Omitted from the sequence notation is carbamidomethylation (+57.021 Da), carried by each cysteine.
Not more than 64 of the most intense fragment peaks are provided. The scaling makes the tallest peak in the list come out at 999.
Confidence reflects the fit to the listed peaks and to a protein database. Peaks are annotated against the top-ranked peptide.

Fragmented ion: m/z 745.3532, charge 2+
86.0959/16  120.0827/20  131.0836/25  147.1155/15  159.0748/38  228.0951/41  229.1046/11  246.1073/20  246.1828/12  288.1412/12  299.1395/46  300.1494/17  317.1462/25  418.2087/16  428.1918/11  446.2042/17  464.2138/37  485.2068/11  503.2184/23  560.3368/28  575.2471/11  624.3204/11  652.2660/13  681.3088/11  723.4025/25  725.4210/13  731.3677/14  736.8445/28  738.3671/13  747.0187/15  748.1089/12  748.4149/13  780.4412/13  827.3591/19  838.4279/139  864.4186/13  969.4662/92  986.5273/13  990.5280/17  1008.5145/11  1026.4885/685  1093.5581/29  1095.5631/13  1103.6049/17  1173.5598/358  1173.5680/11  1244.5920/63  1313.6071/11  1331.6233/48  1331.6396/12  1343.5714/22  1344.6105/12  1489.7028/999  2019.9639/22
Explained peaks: y1 +K 147.1155, y2 +V 246.1828, y5 +NSL 560.3368, y6 +Y 723.4025, y7 +D 838.4279, y8 +M 969.4662, y9 +G 1026.4885, y10 +F 1173.5598, y11 +A 1244.5920, y12 +S 1331.6233, b2 +SA 159.0748, b3 +S 246.1073, b4 +A 317.1462, b5 +F 464.2138, b7 +GM 652.2660, b13 1343.5714, y12-H2O 1313.6071, b3-H2O 228.0951, b4-H2O 299.1395, b5-H2O 446.2042, b6-H2O 503.2184, a2 131.0836, prec-NH3++ 736.8445, prec 1489.7028, imm L/I 86.0959, imm F 120.0827
Shortlist:
1. SASAFGMDYNSLVK: 80%
2. ASSAFGMDYNSLVK: 15%
Neutral mass: 1488.692 Da

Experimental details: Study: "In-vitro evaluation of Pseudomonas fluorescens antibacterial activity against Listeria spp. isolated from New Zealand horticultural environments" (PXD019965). The sample was prepared from Pseudomonas fluorescens. The digest was prepared with trypsin. Data were collected on TripleTOF 6600.